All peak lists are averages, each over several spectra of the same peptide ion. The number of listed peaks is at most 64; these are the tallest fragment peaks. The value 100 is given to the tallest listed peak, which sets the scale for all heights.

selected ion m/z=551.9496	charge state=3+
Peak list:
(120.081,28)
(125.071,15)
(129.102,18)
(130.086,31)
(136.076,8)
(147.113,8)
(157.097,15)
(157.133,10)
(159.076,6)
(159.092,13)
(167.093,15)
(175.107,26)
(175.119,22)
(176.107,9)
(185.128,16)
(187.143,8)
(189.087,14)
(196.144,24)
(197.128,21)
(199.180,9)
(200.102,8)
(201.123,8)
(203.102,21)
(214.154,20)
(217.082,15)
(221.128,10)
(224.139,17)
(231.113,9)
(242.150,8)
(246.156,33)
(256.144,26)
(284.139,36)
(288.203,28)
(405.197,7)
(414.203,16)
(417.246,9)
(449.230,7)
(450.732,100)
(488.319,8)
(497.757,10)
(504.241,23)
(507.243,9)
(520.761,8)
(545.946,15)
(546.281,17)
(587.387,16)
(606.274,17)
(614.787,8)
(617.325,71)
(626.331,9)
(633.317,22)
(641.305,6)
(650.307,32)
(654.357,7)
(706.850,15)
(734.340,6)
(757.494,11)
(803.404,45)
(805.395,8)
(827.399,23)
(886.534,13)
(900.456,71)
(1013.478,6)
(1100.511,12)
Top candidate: QLIAQSWH[+57.0215]TDEIR
ID confidence: 98%
Mods: carbamidomethylation on H8
Monoisotopic mass: 1652.8271 Da
Matched intensity: 27%
Protein: Phosphoenolpyruvate carboxylase (ppc, P00864)
Fragment matches: immonium W at 159.09, y1 at 175.12, a2 at 214.15, b2-H2O at 224.14, b2 at 242.15, y2 at 288.20, y6-H2O^2 at 405.20, y6^2 at 414.20, y3 at 417.25, y7^2 at 507.24, p-H2O^3 at 545.95, p-H2O^3 isotope at 546.28, y9-NH3^2 at 606.27, y9^2 at 614.79, y5 at 633.32, y10-H2O^2 at 641.31, y10^2 at 650.31, y11^2 at 706.85, y6 at 827.40, y7 at 1013.48, y8 at 1100.51

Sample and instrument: Sample source (organism): Escherichia coli. Fragmentation mode: HCD.